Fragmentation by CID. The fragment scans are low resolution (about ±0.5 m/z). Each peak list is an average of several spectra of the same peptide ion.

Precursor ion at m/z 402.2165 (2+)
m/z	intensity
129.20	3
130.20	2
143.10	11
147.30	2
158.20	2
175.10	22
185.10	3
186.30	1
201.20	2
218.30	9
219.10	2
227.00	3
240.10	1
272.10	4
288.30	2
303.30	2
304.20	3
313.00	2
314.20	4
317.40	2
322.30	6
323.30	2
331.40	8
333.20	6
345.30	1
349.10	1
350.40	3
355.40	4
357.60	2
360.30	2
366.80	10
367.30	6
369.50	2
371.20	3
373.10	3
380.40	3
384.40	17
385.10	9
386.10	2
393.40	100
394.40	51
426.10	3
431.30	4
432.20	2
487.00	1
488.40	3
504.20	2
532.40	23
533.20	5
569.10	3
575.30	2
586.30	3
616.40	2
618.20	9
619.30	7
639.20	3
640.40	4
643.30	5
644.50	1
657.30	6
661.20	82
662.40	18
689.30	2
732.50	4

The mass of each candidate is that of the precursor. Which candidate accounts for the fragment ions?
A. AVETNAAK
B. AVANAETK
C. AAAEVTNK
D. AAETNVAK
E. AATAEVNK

Answer D: AAETNVAK.

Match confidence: confident
Fragment assignments: 393.40 prec-H2O++; 661.20 y6; 532.40 y5; 143.10 b2; 366.80 y7++; 218.30 y2; 657.30 b7; 643.30 y6-H2O; 732.50 y7; 431.30 y4; 272.10 b3; 640.40 b7-NH3; 129.20 y1-H2O; 373.10 b4; 586.30 b6; 147.30 y1; 432.20 y4 isotope